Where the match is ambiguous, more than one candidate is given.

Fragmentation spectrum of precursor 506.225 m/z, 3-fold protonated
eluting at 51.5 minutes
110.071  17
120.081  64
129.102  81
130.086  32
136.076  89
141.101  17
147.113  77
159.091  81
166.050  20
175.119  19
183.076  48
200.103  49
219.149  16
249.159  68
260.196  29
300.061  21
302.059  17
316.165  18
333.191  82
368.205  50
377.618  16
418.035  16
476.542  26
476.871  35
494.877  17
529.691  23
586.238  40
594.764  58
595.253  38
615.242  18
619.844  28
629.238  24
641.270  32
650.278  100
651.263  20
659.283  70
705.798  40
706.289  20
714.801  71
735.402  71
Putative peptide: AQEGGGSEVFQELK with a calcium ion in place of two protons (+37.947 Da); the site is not settled
Match confidence: 40%
Ion assignments:
650.278  y12-H2O^2
129.102  y1-H2O
147.113  y1
714.801  y13-NH3^2
659.283  y12^2
120.081  imm F
594.764  y11^2
200.103  b2
183.076  b2-NH3
130.086  y1-NH3
260.196  y2

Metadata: Sampled organism(s): Mus musculus. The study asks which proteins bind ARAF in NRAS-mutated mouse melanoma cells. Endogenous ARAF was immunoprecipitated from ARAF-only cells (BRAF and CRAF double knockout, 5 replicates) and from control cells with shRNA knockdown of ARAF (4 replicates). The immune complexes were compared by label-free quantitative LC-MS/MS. Sample conditions: strain: NRAS-mutated mouse melanoma cells; material: cultured melanoma cells; medium: HAM F-12 with 10% fetal bovine serum; extract: anti-ARAF immunoprecipitation, on-bead tryptic digest. Proteolytic enzyme: trypsin. How were the spectra acquired? On Q Exactive HF-X, using HCD.